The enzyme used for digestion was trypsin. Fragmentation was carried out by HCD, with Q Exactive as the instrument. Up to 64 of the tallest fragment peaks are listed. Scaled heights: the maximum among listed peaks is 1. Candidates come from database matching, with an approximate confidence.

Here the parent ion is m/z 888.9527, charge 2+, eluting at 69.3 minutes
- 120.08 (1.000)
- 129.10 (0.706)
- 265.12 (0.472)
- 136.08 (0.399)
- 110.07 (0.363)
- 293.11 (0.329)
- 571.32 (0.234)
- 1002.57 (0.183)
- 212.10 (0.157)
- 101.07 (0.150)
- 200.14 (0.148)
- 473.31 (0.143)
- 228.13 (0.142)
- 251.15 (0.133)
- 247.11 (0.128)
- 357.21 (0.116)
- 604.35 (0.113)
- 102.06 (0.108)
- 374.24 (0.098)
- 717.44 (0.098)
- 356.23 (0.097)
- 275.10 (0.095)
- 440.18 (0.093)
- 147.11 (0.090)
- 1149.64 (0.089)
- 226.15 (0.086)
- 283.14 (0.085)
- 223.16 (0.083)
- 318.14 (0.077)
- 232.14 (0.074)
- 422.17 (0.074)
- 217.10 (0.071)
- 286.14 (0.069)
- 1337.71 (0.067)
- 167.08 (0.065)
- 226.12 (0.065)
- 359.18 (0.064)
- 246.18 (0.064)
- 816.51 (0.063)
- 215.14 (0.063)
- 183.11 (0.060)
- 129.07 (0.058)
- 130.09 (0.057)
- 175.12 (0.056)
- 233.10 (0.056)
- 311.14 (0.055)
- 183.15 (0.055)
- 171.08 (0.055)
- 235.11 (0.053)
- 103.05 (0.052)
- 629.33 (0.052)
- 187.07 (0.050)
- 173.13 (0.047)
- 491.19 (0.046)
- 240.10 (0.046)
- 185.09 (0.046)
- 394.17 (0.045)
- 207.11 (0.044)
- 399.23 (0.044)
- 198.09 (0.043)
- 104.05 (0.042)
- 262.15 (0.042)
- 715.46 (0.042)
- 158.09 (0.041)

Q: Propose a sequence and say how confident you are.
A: EYFSTFGEVLMVQVK (confidence 99%)

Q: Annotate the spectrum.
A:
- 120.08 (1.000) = immonium F
- 129.10 (0.706) = y(1)-H2O
- 265.12 (0.472) = a(2)
- 136.08 (0.399) = immonium Y
- 110.07 (0.363) = n/a
- 293.11 (0.329) = b(2)
- 571.32 (0.234) = n/a
- 1002.57 (0.183) = y(9)
- 212.10 (0.157) = n/a
- 101.07 (0.150) = immonium Q
- 200.14 (0.148) = internal-VQ-CO
- 473.31 (0.143) = y(4)
- 228.13 (0.142) = internal-VQ
- 251.15 (0.133) = n/a
- 247.11 (0.128) = n/a
- 357.21 (0.116) = y(3)-NH3
- 604.35 (0.113) = y(5)
- 102.06 (0.108) = a(1)
- 374.24 (0.098) = y(3)
- 717.44 (0.098) = y(6)
- 356.23 (0.097) = y(3)-H2O
- 275.10 (0.095) = b(2)-H2O
- 440.18 (0.093) = b(3)
- 147.11 (0.090) = y(1)
- 1149.64 (0.089) = y(10)
- 226.15 (0.086) = n/a
- 283.14 (0.085) = internal-YF-CO
- 223.16 (0.083) = n/a
- 318.14 (0.077) = n/a
- 232.14 (0.074) = n/a
- 422.17 (0.074) = b(3)-H2O
- 217.10 (0.071) = internal-FS-H2O
- 286.14 (0.069) = internal-GEV
- 1337.71 (0.067) = y(12)
- 167.08 (0.065) = n/a
- 226.12 (0.065) = n/a
- 359.18 (0.064) = internal-MVQ
- 246.18 (0.064) = y(2)
- 816.51 (0.063) = y(7)
- 215.14 (0.063) = n/a
- 183.11 (0.060) = n/a
- 129.07 (0.058) = n/a
- 130.09 (0.057) = y(1)-NH3
- 175.12 (0.056) = n/a
- 233.10 (0.056) = n/a
- 311.14 (0.055) = internal-YF
- 183.15 (0.055) = n/a
- 171.08 (0.055) = n/a
- 235.11 (0.053) = internal-FS
- 103.05 (0.052) = n/a
- 629.33 (0.052) = n/a
- 187.07 (0.050) = internal-GE
- 173.13 (0.047) = n/a
- 491.19 (0.046) = n/a
- 240.10 (0.046) = n/a
- 185.09 (0.046) = n/a
- 394.17 (0.045) = n/a
- 207.11 (0.044) = internal-FS-CO
- 399.23 (0.044) = internal-GEVL
- 198.09 (0.043) = n/a
- 104.05 (0.042) = immonium M
- 262.15 (0.042) = n/a
- 715.46 (0.042) = n/a
- 158.09 (0.041) = n/a

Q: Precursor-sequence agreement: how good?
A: The error is +5.9 ppm, given a calculated m/z of 888.9475.